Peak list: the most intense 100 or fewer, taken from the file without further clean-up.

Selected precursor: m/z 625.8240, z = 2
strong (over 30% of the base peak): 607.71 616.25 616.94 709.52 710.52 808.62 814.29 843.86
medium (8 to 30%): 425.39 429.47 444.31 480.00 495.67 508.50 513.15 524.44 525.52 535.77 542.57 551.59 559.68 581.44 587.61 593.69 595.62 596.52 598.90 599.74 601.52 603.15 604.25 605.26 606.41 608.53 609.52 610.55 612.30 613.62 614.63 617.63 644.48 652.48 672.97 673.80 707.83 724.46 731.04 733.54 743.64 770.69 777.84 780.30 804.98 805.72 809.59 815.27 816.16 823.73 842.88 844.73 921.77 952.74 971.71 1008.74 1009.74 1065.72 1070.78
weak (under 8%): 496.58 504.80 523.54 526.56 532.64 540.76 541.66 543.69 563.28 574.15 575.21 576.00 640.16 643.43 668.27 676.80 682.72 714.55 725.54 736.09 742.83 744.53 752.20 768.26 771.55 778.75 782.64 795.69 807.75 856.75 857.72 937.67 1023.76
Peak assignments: 425.39 [b4-H2O]; 508.50 [y4]; 524.44 [b5-H2O]; 542.57 [b5]; 543.69 [b5 isotope]; 595.62 [y5]; 616.94 [p-H2O^2]; 652.48 [y6]; 709.52 [y7]; 710.52 [y7 isotope]; 743.64 [b8]; 744.53 [b8 isotope]; 782.64 [b9-H2O]; 808.62 [y8]; 809.59 [y8 isotope]; 921.77 [y9]; 1008.74 [y10]; 1009.74 [y10 isotope]
Matches: {"ELSIVGGSGEFR": "likely", "EISIVGGSGEFR": "long shot"}

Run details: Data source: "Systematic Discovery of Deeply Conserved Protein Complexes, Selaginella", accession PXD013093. Sample organism: Selaginella moellendorffii. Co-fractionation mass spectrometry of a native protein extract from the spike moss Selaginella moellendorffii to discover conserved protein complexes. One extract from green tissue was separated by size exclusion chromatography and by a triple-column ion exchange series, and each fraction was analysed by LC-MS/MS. The digest was prepared with trypsin. What were the spectra measured on? Orbitrap Fusion Lumos. Fragments were measured at unit resolution, so match them within 0.5 m/z.